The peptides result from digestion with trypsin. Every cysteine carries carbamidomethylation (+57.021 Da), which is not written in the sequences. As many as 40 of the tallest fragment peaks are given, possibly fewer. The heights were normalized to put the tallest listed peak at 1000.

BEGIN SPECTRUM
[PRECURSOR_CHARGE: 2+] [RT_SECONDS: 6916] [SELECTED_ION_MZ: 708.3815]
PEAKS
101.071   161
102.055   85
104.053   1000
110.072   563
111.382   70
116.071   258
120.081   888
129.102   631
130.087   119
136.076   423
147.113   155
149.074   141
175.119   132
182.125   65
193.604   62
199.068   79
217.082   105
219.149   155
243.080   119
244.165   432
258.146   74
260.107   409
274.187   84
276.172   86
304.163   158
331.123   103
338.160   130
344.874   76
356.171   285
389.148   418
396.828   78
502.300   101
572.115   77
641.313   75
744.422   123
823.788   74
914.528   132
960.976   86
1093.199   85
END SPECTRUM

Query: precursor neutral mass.
1414.748 Da, the result of (m/z minus 1.00728) times 2.

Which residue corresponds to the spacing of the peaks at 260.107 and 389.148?
Subtraction gives 129.041, which matches the residue mass of glutamate (E) (129.043).

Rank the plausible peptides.
MQEIGILENLQK (99%)

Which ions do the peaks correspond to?
immonium M = 104.053, y1-H2O = 129.102, b3 = 389.148, b2 = 260.107, immonium Q = 101.071, y1 = 147.113, y8 = 914.528, y6 = 744.422, y1-NH3 = 130.087, b2-NH3 = 243.080, y4 = 502.300, immonium E = 102.055, y2-NH3 = 258.146

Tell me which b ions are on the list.
b2 and b3.